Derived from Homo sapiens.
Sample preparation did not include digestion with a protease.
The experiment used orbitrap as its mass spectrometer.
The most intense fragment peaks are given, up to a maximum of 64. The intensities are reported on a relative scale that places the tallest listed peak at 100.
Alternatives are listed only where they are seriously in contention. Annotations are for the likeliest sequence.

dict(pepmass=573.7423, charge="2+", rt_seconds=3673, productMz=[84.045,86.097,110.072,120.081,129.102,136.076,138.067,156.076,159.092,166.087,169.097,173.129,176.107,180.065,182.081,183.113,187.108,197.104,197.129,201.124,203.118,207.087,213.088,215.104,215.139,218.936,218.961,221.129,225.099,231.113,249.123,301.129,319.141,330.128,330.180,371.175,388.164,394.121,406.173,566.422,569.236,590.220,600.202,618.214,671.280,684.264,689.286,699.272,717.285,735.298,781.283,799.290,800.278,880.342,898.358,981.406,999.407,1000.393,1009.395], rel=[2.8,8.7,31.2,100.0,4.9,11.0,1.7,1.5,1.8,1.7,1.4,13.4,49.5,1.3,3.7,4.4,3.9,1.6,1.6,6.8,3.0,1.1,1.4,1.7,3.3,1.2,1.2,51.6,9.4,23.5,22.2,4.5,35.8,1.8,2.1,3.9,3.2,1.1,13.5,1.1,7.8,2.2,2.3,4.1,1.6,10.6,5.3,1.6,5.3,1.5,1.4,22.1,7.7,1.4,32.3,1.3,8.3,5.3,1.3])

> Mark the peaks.
182.08 is y1 +Y; 319.14 is y2 +H; 406.17 is y3 +S; 569.24 is y4 +Y; 684.26 is y5 +D; 799.29 is y6 +D; 898.36 is y7 +V; 999.41 is y8 +T; 249.12 is b2 +FT; 301.13 is y2-H2O; 388.16 is y3-H2O; 781.28 is y6-H2O; 880.34 is y7-H2O; 231.11 is b2-H2O; 330.18 is b3-H2O; 221.13 is a2; 173.13 is internal-TV-CO; 183.11 is internal-TV-H2O; 187.11 is internal-VD-CO; 197.10 is internal-SH-CO; 201.12 is internal-TV; 207.09 is internal-SH-H2O; 215.10 is internal-VD; 225.10 is internal-SH; 330.13 is internal-VDD; 110.07 is Imm-H; 120.08 is Imm-F; 136.08 is Imm-Y

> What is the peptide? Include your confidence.
FTVDDYSHY (99%)

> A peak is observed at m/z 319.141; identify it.
The ion y2 accounts for m/z 319.141: the last 2 residues (HY), charge 1+.

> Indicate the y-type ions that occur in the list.
y1, y2, y3, y4, y5, y6, y7 and y8.

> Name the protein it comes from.
Cytoplasmic dynein 2 heavy chain 1 (DYNC2H1, Q8NCM8), residues 2484 to 2492.